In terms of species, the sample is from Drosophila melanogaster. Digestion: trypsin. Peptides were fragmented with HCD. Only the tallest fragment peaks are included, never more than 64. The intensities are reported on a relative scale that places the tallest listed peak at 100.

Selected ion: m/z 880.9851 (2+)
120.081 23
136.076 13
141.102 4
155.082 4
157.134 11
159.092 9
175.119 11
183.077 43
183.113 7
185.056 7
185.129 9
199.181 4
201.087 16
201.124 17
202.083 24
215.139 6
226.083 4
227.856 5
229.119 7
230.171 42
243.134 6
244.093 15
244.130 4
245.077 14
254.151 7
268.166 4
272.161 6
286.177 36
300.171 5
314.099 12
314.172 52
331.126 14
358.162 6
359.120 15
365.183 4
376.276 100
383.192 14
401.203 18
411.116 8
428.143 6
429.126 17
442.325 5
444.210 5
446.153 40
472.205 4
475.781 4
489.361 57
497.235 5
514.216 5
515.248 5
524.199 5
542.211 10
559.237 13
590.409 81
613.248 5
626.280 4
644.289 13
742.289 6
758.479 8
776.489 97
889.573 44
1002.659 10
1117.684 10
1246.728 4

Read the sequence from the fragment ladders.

The precursor ion at m/z 880.9851 carries charge 2+, so its neutral mass is 1759.956 Da.

The y series goes from the C-terminus, and its starting value is water plus a proton (19.018):
y1 376.276: +357.258 = K(+229.16)
y2 489.361: +113.085 = L/I
y3 590.409: +101.048 = T
y4 776.489: +186.080 = W
y5 889.573: +113.084 = L/I
y6 1002.659: +113.086 = L/I
y7 1117.684: +115.025 = D
y8 1246.728: +129.044 = E
From: last y ion; to: whole peptide (MH+); difference: 514.23 = residues not identified by this step

Take a proton (1.007) as the start and read the b series from the N-terminus:
b2 201.087: +200.080 = possibly A + E (order not shown)
b3 314.172: +113.085 = L/I
b4 401.203: +87.031 = S
b5 515.248: +114.045 = N
b6 644.289: +129.041 = E

That gives <gap 200.080>LSNEDLLWTLK(+229.16); these steps do not settle the rest. Leu and Ile weigh the same, so both are written L.

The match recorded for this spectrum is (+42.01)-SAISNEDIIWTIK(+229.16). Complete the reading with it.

200.080 Da is (+42.01)-SA, whose residues add up to 200.080.
Calculated mass 1759.956 Da; observed 1759.956 Da.

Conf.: secure
Peaks accounted for: 376.28: y1 +K(+229.16) | 489.36: y2 +I | 590.41: y3 +T | 776.49: y4 +W | 889.57: y5 +I | 1002.66: y6 +I | 1117.68: y7 +D | 1246.73: y8 +E | 201.09: b2 +(+42.01)-SA | 314.17: b3 +I | 401.20: b4 +S | 515.25: b5 +N | 644.29: b6 +E | 758.48: y4-H2O | 183.08: b2-H2O | 383.19: b4-H2O | 497.24: b5-H2O | 626.28: b6-H2O | 742.29: b7-NH3 | 286.18: a3 | 157.13: internal-AI-CO | 183.11: internal-IS-H2O | 185.13: internal-AI | 201.12: internal-IS | 202.08: internal-SN | 215.14: internal-TI | 226.08: internal-NE-H2O | 229.12: internal-DI | 244.09: internal-NE | 245.08: internal-ED | 254.15: internal-AIS-H2O | 272.16: internal-AIS | 300.17: internal-IW | 331.13: internal-SNE | 358.16: internal-EDI | 359.12: internal-NED | 444.21: internal-ISNE | 446.15: internal-SNED | 472.21: internal-NEDI | 159.09: immonium W | 230.17: tag ion